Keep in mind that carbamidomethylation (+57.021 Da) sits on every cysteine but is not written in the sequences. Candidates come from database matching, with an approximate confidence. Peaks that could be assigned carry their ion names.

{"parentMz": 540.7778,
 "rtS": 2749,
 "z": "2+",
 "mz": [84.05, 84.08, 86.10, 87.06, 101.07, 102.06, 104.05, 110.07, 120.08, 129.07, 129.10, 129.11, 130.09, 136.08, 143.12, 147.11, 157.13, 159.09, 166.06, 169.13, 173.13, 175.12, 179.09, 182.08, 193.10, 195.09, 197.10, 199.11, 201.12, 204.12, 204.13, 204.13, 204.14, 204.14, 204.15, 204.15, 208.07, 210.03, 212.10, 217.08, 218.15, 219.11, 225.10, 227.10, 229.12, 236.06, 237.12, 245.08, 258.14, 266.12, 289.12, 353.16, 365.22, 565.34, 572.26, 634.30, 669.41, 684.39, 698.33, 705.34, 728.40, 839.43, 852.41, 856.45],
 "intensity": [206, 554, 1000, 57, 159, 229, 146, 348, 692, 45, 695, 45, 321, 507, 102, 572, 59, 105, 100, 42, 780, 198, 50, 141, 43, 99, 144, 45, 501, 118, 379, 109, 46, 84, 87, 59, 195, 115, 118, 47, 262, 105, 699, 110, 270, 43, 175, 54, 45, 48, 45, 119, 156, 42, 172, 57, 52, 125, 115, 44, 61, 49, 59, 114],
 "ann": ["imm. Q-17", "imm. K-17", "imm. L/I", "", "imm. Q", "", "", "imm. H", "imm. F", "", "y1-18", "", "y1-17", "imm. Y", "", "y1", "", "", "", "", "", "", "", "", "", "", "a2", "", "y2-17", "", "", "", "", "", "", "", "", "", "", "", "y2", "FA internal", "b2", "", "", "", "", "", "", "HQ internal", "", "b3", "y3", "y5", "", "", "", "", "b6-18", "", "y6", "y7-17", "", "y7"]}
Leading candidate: SHQYSIFAK (firm)
Modified residues: none | Chemical formula: C50H73N13O14 | Calculated mass: 1079.5400 Da | Matched intensity: 60% | Backbone bonds with an ion: 6 of 8 | Observed mass: 1079.541 Da | Residues whose order the peaks leave open: S1-H2, S5-I6

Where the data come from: The peptides result from digestion with trypsin. The experiment used Q Exactive as its mass spectrometer.